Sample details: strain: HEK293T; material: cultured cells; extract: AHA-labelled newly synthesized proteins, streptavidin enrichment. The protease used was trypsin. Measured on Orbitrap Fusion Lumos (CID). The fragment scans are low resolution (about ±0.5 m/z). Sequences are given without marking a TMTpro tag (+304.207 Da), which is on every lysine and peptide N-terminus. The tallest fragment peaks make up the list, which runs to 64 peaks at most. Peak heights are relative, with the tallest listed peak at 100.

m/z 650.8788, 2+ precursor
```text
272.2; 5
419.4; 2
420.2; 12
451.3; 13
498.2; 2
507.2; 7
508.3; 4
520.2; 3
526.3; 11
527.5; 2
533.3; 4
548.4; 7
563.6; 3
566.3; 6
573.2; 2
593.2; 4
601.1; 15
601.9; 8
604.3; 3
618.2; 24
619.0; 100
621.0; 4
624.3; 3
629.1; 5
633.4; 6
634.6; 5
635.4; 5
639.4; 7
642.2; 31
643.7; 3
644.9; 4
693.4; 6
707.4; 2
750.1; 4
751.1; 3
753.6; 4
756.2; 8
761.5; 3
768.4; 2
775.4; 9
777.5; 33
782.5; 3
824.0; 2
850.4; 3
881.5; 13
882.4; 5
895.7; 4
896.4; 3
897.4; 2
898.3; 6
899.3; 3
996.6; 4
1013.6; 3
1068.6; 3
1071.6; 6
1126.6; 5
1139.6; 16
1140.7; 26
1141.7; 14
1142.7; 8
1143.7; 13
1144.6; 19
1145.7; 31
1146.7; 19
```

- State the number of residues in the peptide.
  Length: 8 residues.

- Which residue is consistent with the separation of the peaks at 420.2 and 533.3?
  With a residue mass of 113.1, leucine or isoleucine (L/I) matches the gap of 113.1.

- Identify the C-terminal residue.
  It is arginine (R).

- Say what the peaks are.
  y4+ 526.3 | y6+ +LE 768.4 | y7+ +I 881.5 | b1+ +D 420.2 | b2+ +I 533.3 | b4+ +LE 775.4 | b6+ +TH 1013.6 | b7+ +L 1126.6 | a3+ 618.2 | precursor-H2O++ 642.2 | y4+ 13C 527.5 | y7+ 13C 882.4

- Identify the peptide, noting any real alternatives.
  DILETHLR
Chance of being right: 95%

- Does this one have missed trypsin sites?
  Missed cleavages: none.

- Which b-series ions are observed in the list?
  b1, b2, b4, b6 and b7.